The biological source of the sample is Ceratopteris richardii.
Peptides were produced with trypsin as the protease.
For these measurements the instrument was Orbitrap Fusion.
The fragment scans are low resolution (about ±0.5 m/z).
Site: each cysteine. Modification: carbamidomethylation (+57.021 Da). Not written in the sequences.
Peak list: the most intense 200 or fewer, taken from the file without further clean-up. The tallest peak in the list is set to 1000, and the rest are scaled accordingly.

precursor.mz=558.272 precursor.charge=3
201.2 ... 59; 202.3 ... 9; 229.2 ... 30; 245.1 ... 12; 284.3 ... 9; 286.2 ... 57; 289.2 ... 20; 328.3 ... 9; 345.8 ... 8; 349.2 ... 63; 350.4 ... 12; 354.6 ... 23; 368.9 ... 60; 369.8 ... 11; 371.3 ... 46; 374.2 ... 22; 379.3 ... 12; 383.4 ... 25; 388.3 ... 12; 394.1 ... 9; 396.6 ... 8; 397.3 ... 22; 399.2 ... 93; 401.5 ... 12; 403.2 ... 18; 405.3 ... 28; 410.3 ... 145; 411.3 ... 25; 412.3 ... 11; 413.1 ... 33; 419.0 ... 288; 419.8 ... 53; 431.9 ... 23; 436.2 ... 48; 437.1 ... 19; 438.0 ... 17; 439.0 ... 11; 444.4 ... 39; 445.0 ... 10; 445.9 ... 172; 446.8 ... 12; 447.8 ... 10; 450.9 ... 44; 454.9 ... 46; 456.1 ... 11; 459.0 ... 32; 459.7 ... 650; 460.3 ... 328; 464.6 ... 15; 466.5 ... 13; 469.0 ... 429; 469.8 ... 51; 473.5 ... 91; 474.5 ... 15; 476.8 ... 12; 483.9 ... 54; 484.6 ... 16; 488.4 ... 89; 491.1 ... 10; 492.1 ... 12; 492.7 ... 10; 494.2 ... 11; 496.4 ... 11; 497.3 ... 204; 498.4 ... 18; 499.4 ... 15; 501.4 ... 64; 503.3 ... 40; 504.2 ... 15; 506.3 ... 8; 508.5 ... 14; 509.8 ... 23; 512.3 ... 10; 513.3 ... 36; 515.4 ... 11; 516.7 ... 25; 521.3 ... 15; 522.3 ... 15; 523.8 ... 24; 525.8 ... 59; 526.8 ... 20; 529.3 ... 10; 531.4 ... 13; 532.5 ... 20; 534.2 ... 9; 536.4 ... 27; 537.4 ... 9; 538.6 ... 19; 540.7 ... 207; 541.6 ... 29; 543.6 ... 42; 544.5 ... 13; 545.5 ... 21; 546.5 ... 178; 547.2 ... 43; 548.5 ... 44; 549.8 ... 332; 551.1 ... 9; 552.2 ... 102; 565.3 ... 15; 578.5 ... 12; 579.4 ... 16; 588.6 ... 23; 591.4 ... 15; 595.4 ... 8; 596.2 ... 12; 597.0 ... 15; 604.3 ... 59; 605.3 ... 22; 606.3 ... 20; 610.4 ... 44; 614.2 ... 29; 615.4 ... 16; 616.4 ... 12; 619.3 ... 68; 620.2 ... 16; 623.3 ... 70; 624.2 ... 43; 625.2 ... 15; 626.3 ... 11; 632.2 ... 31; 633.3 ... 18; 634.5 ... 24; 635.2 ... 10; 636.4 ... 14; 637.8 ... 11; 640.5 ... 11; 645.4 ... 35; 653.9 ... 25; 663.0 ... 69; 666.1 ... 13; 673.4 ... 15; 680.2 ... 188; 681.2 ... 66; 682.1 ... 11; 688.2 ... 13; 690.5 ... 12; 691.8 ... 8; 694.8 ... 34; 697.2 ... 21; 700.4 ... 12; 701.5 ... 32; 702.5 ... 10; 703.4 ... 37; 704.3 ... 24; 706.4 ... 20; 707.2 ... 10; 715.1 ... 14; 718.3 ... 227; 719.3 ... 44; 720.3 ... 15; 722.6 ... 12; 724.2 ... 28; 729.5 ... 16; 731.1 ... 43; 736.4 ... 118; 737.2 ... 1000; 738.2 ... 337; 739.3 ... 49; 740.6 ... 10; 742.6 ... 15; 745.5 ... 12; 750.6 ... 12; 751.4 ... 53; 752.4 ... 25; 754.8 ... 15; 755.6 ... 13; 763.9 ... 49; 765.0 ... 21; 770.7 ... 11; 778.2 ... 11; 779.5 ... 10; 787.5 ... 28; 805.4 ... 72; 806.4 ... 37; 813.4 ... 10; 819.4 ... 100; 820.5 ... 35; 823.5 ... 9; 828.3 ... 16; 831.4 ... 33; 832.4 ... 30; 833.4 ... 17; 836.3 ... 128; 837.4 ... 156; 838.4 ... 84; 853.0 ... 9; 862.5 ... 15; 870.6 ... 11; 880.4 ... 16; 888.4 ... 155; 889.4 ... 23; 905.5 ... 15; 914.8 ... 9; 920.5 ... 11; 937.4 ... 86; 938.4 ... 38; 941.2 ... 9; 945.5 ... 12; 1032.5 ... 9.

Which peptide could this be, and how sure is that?
GHDVTILTVGDESSDK
Conf.: firm, 99%
Not ruled out: none found

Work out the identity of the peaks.
737.2 (y7); 459.7 (b9-H2O(2+)); 469.0 (b9(2+)); 738.2 (y7 isotope); 718.3 (b7-H2O); 497.3 (b10(2+)); 680.2 (y6); 837.4 (b8); 410.3 (b8-H2O(2+) or y8-NH3(2+)); 836.3 (y8); 736.4 (b7); 552.2 (precursor-H2O(3+)); 819.4 (b8-H2O or y8-NH3); 488.4 (b10-H2O(2+)); 937.4 (y9); 838.4 (b8 isotope); 623.3 (b6); 681.2 (y6 isotope); 349.2 (y3); 436.2 (y4); 938.4 (y9 isotope); 437.1 (y4 isotope)

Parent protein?
NAD-dependent epimerase/dehydratase domain-containing protein (KP509_26G018800, A0A8T2RKH5), residues 119 to 134.